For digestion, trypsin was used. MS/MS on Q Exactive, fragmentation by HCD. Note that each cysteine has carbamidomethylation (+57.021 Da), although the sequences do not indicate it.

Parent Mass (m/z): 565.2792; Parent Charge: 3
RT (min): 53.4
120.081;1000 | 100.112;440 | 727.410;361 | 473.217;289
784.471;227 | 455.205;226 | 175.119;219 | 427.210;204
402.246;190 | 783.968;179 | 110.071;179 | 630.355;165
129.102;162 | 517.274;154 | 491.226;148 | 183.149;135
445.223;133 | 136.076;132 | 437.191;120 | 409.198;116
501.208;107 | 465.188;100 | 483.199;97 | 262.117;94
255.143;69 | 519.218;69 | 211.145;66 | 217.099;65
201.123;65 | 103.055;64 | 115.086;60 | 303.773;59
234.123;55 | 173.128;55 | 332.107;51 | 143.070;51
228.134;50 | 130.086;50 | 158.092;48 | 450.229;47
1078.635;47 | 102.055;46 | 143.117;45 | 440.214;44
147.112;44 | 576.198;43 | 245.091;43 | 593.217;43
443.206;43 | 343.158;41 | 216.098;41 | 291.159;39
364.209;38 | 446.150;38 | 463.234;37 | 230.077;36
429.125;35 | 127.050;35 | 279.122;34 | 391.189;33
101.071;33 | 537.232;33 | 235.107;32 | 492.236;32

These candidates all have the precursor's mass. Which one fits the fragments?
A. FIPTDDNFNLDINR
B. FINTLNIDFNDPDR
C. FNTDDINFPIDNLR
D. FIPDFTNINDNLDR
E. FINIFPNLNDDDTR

Choice C (FNTDDINFPIDNLR). Matched b and y ions per candidate: 4 for A, 1 for B, 8 for C, 2 for D and 2 for E.

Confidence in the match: very high
Peak labels:
175.119  y1
402.246  y3
517.274  y4
630.355  y5
727.410  y6
364.209  y6++
262.117  b2
593.217  b5
158.092  y1-NH3
245.091  b2-NH3
576.198  b5-NH3
234.123  a2
332.107  int(TDD)
343.158  int(DIN)
440.214  int(PIDN)
446.150  int(NTDD)
120.081  imm(F)